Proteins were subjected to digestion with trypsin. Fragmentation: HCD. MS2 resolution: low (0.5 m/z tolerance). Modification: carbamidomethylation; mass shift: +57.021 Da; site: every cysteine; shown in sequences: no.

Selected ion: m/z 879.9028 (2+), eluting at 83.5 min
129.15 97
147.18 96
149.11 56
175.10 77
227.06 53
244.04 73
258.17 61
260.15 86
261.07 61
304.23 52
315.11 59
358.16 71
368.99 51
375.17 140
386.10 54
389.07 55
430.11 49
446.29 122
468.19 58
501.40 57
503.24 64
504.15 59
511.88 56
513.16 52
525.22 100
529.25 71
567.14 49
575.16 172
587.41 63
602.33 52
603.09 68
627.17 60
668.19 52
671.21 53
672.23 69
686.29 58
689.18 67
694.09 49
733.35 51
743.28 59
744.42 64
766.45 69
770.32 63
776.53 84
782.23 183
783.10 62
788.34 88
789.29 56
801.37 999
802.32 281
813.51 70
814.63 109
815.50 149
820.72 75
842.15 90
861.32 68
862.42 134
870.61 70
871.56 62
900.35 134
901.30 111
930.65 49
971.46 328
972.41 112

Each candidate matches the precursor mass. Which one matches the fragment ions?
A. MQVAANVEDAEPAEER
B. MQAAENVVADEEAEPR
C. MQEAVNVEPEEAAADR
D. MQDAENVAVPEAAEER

Best fit: D

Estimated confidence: 0.99
Labelled peaks:
* 175.10 = y1
* 260.15 = b2
* 304.23 = y2
* 358.16 = b3-NH3
* 375.17 = b3
* 446.29 = b4
* 575.16 = b5
* 671.21 = b6-H2O
* 672.23 = b6-NH3
* 686.29 = y6-H2O
* 689.18 = b6
* 770.32 = b7-H2O
* 788.34 = b7
* 789.29 = b7 13C
* 801.37 = y7
* 802.32 = y7 13C
* 814.63 = y15^2
* 900.35 = y8
* 971.46 = y9
* 972.41 = y9 13C